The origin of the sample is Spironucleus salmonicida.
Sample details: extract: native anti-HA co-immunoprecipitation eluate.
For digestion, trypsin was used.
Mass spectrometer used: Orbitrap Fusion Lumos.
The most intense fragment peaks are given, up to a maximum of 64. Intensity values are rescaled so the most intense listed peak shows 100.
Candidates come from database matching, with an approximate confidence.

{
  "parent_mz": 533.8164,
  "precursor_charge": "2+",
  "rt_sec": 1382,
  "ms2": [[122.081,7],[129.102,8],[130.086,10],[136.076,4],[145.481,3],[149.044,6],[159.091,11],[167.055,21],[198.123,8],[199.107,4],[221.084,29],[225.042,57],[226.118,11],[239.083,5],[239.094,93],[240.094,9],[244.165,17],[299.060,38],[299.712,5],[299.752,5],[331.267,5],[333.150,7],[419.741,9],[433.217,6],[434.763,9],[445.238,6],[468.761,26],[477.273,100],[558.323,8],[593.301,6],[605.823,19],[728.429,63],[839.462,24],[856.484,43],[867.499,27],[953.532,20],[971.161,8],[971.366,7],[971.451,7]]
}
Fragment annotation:
- 477.273: y_9 2+
- 728.429: y_7
- 856.484: y_8
- 468.761: y_9-NH3 2+
- 839.462: y_8-NH3
- 953.532: y_9
- 244.165: y_2
- 226.118: int(PQ)
- 130.086: y_1-NH3
- 419.741: y_8-H2O 2+
- 198.123: int(PQ-CO)
- 558.323: y_5
- 129.102: y_1-H2O
- 445.238: y_4
Candidates, best first:
#1 IPQGLLSNPK [0.99]
Calculated mass: 1065.6182 Da; Mass error: +0.0 ppm; Backbone bonds with an ion: 6 of 9; Order not fixed by the main ion series: G4-L5, S7-N8, P9-K10